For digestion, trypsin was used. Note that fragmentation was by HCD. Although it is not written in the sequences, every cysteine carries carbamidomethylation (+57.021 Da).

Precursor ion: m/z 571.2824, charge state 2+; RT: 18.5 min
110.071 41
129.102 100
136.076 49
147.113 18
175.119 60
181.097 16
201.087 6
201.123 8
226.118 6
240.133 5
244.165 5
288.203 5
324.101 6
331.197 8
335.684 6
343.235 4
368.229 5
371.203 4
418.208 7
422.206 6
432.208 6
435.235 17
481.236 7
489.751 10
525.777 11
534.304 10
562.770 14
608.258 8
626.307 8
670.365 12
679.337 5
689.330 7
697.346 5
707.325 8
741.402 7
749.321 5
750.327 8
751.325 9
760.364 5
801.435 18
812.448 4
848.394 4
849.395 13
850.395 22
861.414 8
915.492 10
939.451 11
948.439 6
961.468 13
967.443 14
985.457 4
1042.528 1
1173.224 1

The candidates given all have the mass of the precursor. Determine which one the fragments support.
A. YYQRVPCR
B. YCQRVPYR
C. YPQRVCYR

Chosen: B (YCQRVPYR).

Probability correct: 99%
Fragment matches:
175.12: y1
136.08: imm(Y)
801.44: y6-NH3
435.24: y3
562.77: p-NH3^2
967.44: b7
961.47: y7-NH3
939.45: a7
489.75: y7^2
534.30: y4
608.26: b4
707.33: b5
418.21: y3-NH3
481.24: y7-NH3^2
324.10: b2
679.34: a5